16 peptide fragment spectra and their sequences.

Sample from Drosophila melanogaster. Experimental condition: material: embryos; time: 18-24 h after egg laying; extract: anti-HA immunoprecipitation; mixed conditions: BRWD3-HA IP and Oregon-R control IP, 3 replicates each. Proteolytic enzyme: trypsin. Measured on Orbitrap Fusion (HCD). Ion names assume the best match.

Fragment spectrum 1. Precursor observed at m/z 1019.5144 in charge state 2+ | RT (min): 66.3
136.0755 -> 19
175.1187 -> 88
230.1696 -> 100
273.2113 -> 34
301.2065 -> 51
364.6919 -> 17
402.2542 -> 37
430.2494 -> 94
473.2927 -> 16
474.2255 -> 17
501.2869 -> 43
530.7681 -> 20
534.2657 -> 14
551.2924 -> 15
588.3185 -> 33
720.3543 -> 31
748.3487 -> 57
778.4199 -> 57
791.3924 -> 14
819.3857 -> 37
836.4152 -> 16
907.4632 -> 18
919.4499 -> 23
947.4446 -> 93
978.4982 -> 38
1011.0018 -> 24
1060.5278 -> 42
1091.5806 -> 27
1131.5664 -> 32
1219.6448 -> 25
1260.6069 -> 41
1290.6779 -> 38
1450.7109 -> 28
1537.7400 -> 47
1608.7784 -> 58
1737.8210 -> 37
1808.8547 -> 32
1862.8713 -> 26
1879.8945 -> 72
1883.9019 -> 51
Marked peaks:
y1 +R	175.1187
y4 +NYV	551.2924
y6 +LN	778.4199
y7 +E	907.4632
y8 +A	978.4982
y9 +L	1091.5806
y10 +Q	1219.6448
y11 +A	1290.6779
y12 +C(cam)	1450.7109
y13 +S	1537.7400
y14 +A	1608.7784
y15 +E	1737.8210
b1 +(tmt)-A	301.2065
b2 +E	430.2494
b3 +A	501.2869
b4 +S	588.3185
b5 +C(cam)	748.3487
b6 +A	819.3857
b7 +Q	947.4446
b8 +L	1060.5278
b9 +A	1131.5664
b10 +E	1260.6069
y4-NH3	534.2657
a1	273.2113
a2	402.2542
a3	473.2927
a5	720.3543
a6	791.3924
a7	919.4499
prec-NH3 2+	1011.0018
imm. Y	136.0755
intact tag	230.1696
Interpretation: (tmt)-AEASC(cam)AQLAELNNYVR - confident, 99%
Modified residues: a TMT 6/10/11-plex tag on the N-terminus and carbamidomethylation on C5
Error: -0.5 ppm
Protein: E1 ubiquitin-activating enzyme (Uba1, Q8T0L3)
Residues whose order the peaks leave open: L11-N12, N13-V15

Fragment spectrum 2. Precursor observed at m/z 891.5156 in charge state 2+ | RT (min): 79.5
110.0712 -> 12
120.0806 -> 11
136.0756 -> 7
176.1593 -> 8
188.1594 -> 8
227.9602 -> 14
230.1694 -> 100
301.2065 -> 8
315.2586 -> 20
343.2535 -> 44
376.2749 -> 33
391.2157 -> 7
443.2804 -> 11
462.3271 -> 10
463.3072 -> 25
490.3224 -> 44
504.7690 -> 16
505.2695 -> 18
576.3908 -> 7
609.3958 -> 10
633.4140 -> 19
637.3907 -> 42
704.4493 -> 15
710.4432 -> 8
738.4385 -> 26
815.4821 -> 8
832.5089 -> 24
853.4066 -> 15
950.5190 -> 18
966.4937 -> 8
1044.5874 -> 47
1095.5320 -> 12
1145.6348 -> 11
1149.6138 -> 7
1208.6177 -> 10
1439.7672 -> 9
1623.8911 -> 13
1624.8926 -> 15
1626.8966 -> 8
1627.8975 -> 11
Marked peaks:
y1 +K(tmt)	376.2749
y2 +S	463.3072
y3 +L	576.3908
y4 +G	633.4140
y5 +A	704.4493
y6 +Q	832.5089
y8 +PD	1044.5874
y9 +T	1145.6348
y11 +FF	1439.7672
b1 +(tmt)-L	343.2535
b2 +F	490.3224
b3 +F	637.3907
b4 +T	738.4385
b6 +PD	950.5190
b8 +QA	1149.6138
y6-NH3	815.4821
a1	315.2586
a2	462.3271
a3	609.3958
a4	710.4432
imm. F	120.0806
intact tag	230.1694
Interpretation: (tmt)-LFFTPDQAGLSK(tmt) - confident, 99%
Modified residues: a TMT 6/10/11-plex tag on the N-terminus and a TMT 6/10/11-plex tag on K12
Error: +2.1 ppm
Protein: Ubiquitin-like modifier-activating enzyme 5 (Uba5, Q9VYY3)
Residues whose order the peaks leave open: P5-D6

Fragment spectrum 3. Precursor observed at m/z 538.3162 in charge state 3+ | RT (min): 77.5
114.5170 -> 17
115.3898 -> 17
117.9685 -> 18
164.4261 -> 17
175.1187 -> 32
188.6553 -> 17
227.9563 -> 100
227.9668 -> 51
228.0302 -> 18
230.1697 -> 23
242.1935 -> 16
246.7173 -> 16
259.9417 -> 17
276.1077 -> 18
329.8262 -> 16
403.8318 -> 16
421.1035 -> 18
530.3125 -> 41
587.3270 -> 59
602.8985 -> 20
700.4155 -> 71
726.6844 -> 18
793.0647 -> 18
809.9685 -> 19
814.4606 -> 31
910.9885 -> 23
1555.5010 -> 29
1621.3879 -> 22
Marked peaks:
y1 +R	175.1187
y5	587.3270
b3 +(tmt)-NVS	530.3125
b5 +LG	700.4155
b6 +N	814.4606
intact tag	230.1697
Interpretation: (tmt)-NVSLGNVLANINR - fairly confident, 90%
Modified residues: a TMT 6/10/11-plex tag on the N-terminus
Error: +0.5 ppm
Residues whose order the peaks leave open: N1-S3, L4-G5, V7-L8, A9-N12

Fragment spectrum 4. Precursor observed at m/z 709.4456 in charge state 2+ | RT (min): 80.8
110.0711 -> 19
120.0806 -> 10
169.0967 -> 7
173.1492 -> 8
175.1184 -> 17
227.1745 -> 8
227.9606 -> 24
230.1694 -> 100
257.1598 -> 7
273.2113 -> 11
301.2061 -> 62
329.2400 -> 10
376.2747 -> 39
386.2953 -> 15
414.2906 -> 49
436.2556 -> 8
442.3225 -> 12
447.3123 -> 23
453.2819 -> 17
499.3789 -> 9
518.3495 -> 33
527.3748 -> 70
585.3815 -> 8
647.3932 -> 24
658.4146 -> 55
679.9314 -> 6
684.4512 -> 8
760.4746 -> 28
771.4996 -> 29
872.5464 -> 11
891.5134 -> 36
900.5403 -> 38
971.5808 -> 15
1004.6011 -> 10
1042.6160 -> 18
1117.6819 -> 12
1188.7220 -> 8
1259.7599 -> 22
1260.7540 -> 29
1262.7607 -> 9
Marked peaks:
y1 +K(tmt)	376.2747
y2 +A	447.3123
y3 +A	518.3495
y4 +E	647.3932
y5 +L	760.4746
y6 +M	891.5134
y7 +L	1004.6011
y8 +L	1117.6819
b1 +(tmt)-A	301.2061
b2 +L	414.2906
b3 +L	527.3748
b4 +M	658.4146
b5 +L	771.4996
b6 +E	900.5403
b7 +A	971.5808
b8 +A	1042.6160
a1	273.2113
a2	386.2953
a3	499.3789
a6	872.5464
int LL	227.1745
intact tag	230.1694
Interpretation: (tmt)-ALLMLEAAK(tmt) - confident, 99%
Modified residues: a TMT 6/10/11-plex tag on the N-terminus and a TMT 6/10/11-plex tag on K9
Error: -1.0 ppm
Protein: Replication factor C subunit 3 (RfC38, Q7KLW6)
Residues whose order the peaks leave open: none

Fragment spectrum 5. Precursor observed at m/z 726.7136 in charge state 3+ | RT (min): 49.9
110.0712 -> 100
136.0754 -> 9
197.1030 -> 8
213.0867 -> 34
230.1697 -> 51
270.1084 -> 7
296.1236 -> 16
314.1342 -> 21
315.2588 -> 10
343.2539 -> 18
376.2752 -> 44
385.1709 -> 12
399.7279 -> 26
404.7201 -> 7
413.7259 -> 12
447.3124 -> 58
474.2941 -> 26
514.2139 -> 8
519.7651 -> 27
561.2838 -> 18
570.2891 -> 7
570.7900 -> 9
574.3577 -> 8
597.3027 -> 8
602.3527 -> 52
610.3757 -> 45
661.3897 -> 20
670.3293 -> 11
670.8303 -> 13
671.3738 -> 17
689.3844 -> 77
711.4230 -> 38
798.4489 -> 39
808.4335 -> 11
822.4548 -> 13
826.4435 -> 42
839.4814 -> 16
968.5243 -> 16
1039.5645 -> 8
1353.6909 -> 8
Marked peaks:
y1 +K(tmt)	376.2752
y2 +A	447.3124
y3 +Y	610.3757
y4 +T	711.4230
y5 +Q	839.4814
y6 +E	968.5243
y7 +A	1039.5645
b1 +(tmt)-L	343.2539
b2 +M	474.2941
b3 +Q	602.3527
b4 +S	689.3844
b5 +H	826.4435
b5 2+	413.7259
b7 2+ +PD	519.7651
b8 2+ +T	570.2891
b10 2+ +AE	670.3293
y5-NH3	822.4548
b4-H2O	671.3738
b5-H2O	808.4335
b5-H2O 2+	404.7201
b8-H2O 2+	561.2838
a1	315.2588
a3	574.3577
a4	661.3897
a5	798.4489
int PD	213.0867
int PDT-H2O	296.1236
int PDT	314.1342
int PDTA	385.1709
int PDTAE	514.2139
imm. H	110.0712
imm. Y	136.0754
intact tag	230.1697
b8 2+ isotope	570.7900
b10 2+ isotope	670.8303
Interpretation: (tmt)-LMQSHPDTAEQTYAK(tmt) - confident, 99%
Modified residues: a TMT 6/10/11-plex tag on the N-terminus and a TMT 6/10/11-plex tag on K15
Error: -0.1 ppm
Protein: Spectrin alpha chain (alpha-Spec, P13395)
Residues whose order the peaks leave open: P6-D7

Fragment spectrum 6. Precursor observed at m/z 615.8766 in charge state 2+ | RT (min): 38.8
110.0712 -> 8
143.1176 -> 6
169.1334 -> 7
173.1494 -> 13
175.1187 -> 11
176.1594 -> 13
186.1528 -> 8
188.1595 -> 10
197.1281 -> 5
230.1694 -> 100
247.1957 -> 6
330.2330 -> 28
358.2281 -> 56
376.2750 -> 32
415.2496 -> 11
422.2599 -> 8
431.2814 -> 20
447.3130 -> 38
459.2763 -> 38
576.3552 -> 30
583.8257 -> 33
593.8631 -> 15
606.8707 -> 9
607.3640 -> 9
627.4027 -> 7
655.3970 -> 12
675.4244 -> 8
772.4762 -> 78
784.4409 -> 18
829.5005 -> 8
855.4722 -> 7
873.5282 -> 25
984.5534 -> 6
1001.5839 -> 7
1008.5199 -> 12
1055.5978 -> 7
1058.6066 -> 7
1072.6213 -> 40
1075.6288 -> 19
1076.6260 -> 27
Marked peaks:
y1 +K(tmt)	376.2750
y2 +A	447.3130
y3 +E	576.3552
y4 +V	675.4244
y5 +P	772.4762
y6 +T	873.5282
b1 +(tmt)-Q	358.2281
b2 +T	459.2763
b4 +PV	655.3970
b5 +E	784.4409
b6 +A	855.4722
a1	330.2330
a2	431.2814
a4	627.4027
prec-H2O 2+	606.8707
prec-NH3 2+	607.3640
int PV-CO	169.1334
int PV	197.1281
intact tag	230.1694
Interpretation: (tmt)-QTPVEAK(tmt) - confident, 99%
Modified residues: a TMT 6/10/11-plex tag on the N-terminus and a TMT 6/10/11-plex tag on K7
Error: +0.1 ppm
Residues whose order the peaks leave open: none

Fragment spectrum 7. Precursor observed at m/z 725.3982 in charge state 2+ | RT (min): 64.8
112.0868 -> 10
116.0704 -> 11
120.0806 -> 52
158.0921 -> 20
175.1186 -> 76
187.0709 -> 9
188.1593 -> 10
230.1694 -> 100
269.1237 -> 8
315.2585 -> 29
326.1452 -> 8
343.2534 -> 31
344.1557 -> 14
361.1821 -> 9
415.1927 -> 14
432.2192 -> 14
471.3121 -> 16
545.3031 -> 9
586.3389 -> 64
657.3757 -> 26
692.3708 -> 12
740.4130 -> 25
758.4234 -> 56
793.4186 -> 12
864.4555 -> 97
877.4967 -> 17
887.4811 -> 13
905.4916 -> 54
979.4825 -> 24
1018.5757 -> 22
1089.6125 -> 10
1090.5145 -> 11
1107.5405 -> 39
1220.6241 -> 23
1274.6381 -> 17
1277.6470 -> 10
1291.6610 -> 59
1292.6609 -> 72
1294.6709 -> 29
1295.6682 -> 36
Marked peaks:
y1 +R	175.1186
y3 +GE	361.1821
y4 +A	432.2192
y5 +L	545.3031
y6 +F	692.3708
y7 +T	793.4186
y8 +A	864.4555
y9 +D	979.4825
y10 +Q	1107.5405
b1 +(tmt)-L	343.2534
b2 +Q	471.3121
b3 +D	586.3389
b4 +A	657.3757
b5 +T	758.4234
b6 +F	905.4916
b7 +L	1018.5757
b8 +A	1089.6125
y1-NH3	158.0921
y3-NH3	344.1557
y4-NH3	415.1927
y10-NH3	1090.5145
b5-H2O	740.4130
b6-H2O	887.4811
a1	315.2585
a6	877.4967
int DA	187.0709
imm. R-NH3	112.0868
imm. F	120.0806
intact tag	230.1694
Interpretation: (tmt)-LQDATFLAGER - confident, 99%
Modified residues: a TMT 6/10/11-plex tag on the N-terminus
Error: -0.5 ppm
Protein: Elongation factor 1-gamma (eEF1gamma, Q9NJH0)
Residues whose order the peaks leave open: G9-E10

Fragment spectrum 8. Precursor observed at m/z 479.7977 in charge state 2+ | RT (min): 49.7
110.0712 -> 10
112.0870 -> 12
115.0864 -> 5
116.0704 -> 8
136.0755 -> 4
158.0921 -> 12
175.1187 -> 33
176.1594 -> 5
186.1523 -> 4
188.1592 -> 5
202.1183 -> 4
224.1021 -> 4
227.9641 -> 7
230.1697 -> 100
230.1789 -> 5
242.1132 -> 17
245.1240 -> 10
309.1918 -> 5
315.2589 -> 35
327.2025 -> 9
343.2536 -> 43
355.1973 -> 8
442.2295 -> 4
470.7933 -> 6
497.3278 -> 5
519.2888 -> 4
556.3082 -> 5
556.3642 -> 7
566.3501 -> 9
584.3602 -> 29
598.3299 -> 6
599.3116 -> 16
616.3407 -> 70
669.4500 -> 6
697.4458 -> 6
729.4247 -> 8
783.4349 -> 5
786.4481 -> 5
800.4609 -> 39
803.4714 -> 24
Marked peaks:
y1 +R	175.1187
y5	519.2888
y6 +P	616.3407
b1 +(tmt)-L	343.2536
b3 +PG	497.3278
b4 +S	584.3602
b5 +L	697.4458
y1-NH3	158.0921
y2-NH3	245.1240
y6-H2O	598.3299
y6-NH3	599.3116
b4-H2O	566.3501
a1	315.2589
a4	556.3642
a5	669.4500
prec-H2O 2+	470.7933
int PGS-H2O	224.1021
int PGS	242.1132
int PGSL	355.1973
int PGSLS	442.2295
imm. R-NH3	112.0870
intact tag	230.1697
Interpretation: (tmt)-LPGSLSR - confident, 99%
Modified residues: a TMT 6/10/11-plex tag on the N-terminus
Error: -0.2 ppm
Residues whose order the peaks leave open: none

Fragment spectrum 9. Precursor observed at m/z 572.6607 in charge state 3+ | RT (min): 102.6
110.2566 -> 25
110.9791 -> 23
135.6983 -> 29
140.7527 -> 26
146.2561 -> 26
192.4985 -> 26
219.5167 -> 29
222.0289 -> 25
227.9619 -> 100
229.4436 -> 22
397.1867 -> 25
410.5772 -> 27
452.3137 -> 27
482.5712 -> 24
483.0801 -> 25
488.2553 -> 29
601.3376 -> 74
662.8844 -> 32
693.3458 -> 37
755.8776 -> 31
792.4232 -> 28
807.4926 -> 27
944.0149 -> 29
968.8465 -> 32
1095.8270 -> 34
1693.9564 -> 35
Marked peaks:
y5	693.3458
y6 +V	792.4232
b2 +(tmt)-EE	488.2553
b3 +L	601.3376
Interpretation: (tmt)-EELPLIVFANWR - fairly confident, 90%
Modified residues: a TMT 6/10/11-plex tag on the N-terminus
Error: -0.4 ppm
Protein: Acetyl-CoA carboxylase, isoform A (Acc, A1Z784)
Residues whose order the peaks leave open: E1-E2, P4-I6, F8-R12

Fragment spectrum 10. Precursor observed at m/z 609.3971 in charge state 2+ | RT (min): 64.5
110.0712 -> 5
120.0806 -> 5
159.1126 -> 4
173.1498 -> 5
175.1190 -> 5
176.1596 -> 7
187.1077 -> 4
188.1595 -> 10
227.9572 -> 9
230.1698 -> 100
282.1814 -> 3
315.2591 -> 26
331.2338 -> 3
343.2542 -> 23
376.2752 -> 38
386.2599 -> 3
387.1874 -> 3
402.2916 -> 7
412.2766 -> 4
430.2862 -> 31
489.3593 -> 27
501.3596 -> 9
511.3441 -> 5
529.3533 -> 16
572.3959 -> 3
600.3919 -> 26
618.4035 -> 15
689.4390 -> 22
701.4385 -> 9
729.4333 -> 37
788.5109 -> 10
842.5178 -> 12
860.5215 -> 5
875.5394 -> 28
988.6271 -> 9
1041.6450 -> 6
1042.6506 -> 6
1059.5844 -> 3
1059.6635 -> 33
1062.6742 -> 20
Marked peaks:
y1 +K(tmt)	376.2752
y2 +L	489.3593
y3 +E	618.4035
y4 +A	689.4390
y5 +V	788.5109
y6 +S	875.5394
b1 +(tmt)-L	343.2542
b2 +S	430.2862
b3 +V	529.3533
b4 +A	600.3919
b5 +E	729.4333
b6 +L	842.5178
b2-H2O	412.2766
b3-H2O	511.3441
a1	315.2591
a2	402.2916
a3	501.3596
a4	572.3959
a5	701.4385
int SV-CO	159.1126
int SV	187.1077
int SVAE	387.1874
intact tag	230.1698
Interpretation: (tmt)-LSVAELK(tmt) - confident, 99%
Modified residues: a TMT 6/10/11-plex tag on the N-terminus and a TMT 6/10/11-plex tag on K7
Error: -0.0 ppm
Protein: LD45152p (Sf3b2, Q9VQK7)
Residues whose order the peaks leave open: none

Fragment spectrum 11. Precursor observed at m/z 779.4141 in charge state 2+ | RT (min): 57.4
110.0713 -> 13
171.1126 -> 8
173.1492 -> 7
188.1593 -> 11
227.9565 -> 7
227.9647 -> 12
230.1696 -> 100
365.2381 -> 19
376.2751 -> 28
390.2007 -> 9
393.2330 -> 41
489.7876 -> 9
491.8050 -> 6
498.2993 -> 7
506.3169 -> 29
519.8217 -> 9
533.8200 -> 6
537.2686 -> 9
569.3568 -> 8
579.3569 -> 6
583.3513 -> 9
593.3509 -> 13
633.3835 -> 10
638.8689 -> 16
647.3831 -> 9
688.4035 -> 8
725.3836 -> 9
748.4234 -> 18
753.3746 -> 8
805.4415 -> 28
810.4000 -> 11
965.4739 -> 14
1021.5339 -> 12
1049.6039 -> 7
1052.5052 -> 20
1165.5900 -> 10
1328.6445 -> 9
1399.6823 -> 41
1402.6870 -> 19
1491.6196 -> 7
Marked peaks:
y1 +K(tmt)	376.2751
y5	748.4234
y6 +G	805.4415
y7 +C(cam)	965.4739
y8 +S	1052.5052
y9 +L	1165.5900
b1 +(tmt)-Y	393.2330
b2 +L	506.3169
b3 +S	593.3509
b4 +C(cam)	753.3746
b5 +G	810.4000
a1	365.2381
a4	725.3836
intact tag	230.1696
Interpretation: (tmt)-YLSC(cam)GPSGMK(tmt) - confident, 99%
Modified residues: a TMT 6/10/11-plex tag on the N-terminus, carbamidomethylation on C4 and a TMT 6/10/11-plex tag on K10
Error: +2.6 ppm
Protein: Tequila, isoform G (teq, Q9VSU2)
Residues whose order the peaks leave open: P6-M9

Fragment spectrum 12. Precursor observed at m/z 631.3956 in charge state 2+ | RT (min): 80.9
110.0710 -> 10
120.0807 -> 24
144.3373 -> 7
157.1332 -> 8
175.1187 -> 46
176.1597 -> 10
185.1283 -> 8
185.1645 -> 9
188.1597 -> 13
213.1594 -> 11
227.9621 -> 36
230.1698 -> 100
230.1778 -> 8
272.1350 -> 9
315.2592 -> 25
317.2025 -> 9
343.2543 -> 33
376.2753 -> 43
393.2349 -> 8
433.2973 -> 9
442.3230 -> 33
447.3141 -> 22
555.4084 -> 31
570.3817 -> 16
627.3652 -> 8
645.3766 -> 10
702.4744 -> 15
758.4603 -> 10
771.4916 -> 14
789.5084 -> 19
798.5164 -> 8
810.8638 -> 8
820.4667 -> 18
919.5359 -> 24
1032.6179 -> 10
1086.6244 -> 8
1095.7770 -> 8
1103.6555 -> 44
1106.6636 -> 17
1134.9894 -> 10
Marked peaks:
y1 +R	175.1187
y7	820.4667
y8 +V	919.5359
b1 +(tmt)-I	343.2543
b2 +V	442.3230
b3 +I	555.4084
b4 +F	702.4744
b5 +S	789.5084
y2-NH3	272.1350
b5-H2O	771.4916
a1	315.2592
imm. F	120.0807
intact tag	230.1698
Interpretation: (tmt)-IVIFSALNR - confident, 99%
Modified residues: a TMT 6/10/11-plex tag on the N-terminus
Error: +0.8 ppm
Protein: Pre-mRNA-processing factor 17 (CDC40, Q9VD52)
Residues whose order the peaks leave open: A6-N8

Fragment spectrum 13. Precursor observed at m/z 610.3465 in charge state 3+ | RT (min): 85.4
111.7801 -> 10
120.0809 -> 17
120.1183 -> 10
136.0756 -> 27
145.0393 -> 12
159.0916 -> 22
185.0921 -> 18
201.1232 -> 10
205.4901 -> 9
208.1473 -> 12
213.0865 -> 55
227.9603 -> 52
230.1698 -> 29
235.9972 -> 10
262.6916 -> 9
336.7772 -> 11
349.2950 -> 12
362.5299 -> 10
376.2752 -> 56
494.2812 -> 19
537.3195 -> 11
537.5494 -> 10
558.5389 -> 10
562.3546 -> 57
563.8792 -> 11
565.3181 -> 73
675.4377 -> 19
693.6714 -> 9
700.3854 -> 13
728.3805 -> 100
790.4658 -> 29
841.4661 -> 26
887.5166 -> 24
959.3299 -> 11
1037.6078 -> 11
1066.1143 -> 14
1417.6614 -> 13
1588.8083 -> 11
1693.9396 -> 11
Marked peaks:
y1 +K(tmt)	376.2752
y2 +W	562.3546
y3 +L	675.4377
y4 +D	790.4658
y5 +P	887.5166
b2 +(tmt)-TY	494.2812
b3 +A	565.3181
b4 +Y	728.3805
b5 +L	841.4661
a3	537.3195
a4	700.3854
int PD-CO	185.0921
int PD	213.0865
imm. Y	136.0756
imm. W	159.0916
intact tag	230.1698
Interpretation: (tmt)-TYAYLTPDLWK(tmt) - confident, 99%
Modified residues: a TMT 6/10/11-plex tag on the N-terminus and a TMT 6/10/11-plex tag on K11
Error: +0.0 ppm
Protein: Small ribosomal subunit protein uS5 (RpS2, P31009)
Residues whose order the peaks leave open: T1-Y2

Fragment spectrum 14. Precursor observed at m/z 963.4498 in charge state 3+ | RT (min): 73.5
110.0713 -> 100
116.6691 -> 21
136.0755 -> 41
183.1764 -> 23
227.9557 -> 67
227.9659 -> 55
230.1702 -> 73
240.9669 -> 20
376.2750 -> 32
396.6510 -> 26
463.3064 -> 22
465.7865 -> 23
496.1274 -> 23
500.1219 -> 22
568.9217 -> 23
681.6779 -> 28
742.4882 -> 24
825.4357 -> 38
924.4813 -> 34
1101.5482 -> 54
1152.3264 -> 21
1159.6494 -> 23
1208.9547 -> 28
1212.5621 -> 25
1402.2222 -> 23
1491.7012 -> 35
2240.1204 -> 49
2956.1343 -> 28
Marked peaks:
y1 +K(tmt)	376.2750
y2 +S	463.3064
y7	924.4813
y9 +C(cam)Q	1212.5621
b5	825.4357
b7 +FE	1101.5482
imm. H	110.0713
imm. Y	136.0755
intact tag	230.1702
Interpretation: (tmt)-YGLFDFEYM(ox)HQC(cam)QGTSESSK(tmt) - fairly confident, 90%
Modified residues: a TMT 6/10/11-plex tag on the N-terminus, oxidation on M9, carbamidomethylation on C12 and a TMT 6/10/11-plex tag on K20
Error: +2.7 ppm
Protein: Cofilin/actin-depolymerizing factor homolog (tsr, P45594)
Residues whose order the peaks leave open: Y1-D5, F6-E7, Y8-Q11, C12-Q13, G14-S18

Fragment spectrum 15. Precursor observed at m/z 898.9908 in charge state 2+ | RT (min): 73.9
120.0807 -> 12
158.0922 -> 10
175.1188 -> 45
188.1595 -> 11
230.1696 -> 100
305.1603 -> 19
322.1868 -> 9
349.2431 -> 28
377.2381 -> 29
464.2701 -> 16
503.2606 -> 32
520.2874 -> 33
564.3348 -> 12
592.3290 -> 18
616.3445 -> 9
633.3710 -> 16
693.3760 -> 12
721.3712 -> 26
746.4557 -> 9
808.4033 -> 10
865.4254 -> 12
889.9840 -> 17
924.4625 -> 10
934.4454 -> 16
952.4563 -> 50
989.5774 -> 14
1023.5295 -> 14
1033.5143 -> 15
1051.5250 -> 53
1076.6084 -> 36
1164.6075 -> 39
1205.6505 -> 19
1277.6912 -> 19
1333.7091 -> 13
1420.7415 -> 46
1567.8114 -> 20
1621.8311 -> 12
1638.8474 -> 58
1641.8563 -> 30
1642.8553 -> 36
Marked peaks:
y1 +R	175.1188
y2 +F	322.1868
y4 +PT	520.2874
y5 +L	633.3710
y6 +I	746.4557
y9 +GSV	989.5774
y10 +S	1076.6084
y11 +E	1205.6505
y12 +Q	1333.7091
y13 +S	1420.7415
b1 +(tmt)-F	377.2381
b2 +S	464.2701
b3 +Q	592.3290
b4 +E	721.3712
b5 +S	808.4033
b6 +G	865.4254
b7 +S	952.4563
b8 +V	1051.5250
b9 +I	1164.6075
b10 +L	1277.6912
y1-NH3	158.0922
y2-NH3	305.1603
y4-NH3	503.2606
y5-NH3	616.3445
b7-H2O	934.4454
b8-H2O	1033.5143
a1	349.2431
a3	564.3348
a4	693.3760
a7	924.4625
a8	1023.5295
prec-H2O 2+	889.9840
imm. F	120.0807
intact tag	230.1696
Interpretation: (tmt)-FSQESGSVILPTFR - confident, 99%
Modified residues: a TMT 6/10/11-plex tag on the N-terminus
Error: -0.1 ppm
Protein: Fasciclin-1 (Fas1, P10674)
Residues whose order the peaks leave open: P11-T12

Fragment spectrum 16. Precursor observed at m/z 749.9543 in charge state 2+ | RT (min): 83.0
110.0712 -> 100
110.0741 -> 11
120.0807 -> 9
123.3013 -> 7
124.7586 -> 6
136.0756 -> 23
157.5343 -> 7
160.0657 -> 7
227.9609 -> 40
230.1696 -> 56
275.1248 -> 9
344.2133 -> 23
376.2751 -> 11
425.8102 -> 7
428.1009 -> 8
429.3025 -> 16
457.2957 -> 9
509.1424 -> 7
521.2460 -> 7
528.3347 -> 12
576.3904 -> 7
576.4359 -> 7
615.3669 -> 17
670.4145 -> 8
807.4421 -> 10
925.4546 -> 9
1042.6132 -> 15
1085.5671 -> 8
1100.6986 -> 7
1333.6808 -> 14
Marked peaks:
y1 +K(tmt)	376.2751
y3 +FF	670.4145
y7	1042.6132
b1 +(tmt)-N	344.2133
b2 +I	457.2957
b3 +A	528.3347
b4 +S	615.3669
a2	429.3025
imm. F	120.0807
intact tag	230.1696
Interpretation: (tmt)-NIASLTFFK(tmt) - confident, 99%
Modified residues: a TMT 6/10/11-plex tag on the N-terminus and a TMT 6/10/11-plex tag on K9
Error: -1.4 ppm
Protein: E3 ubiquitin-protein ligase UBR1 (Ubr1, Q9VX91)
Residues whose order the peaks leave open: L5-T6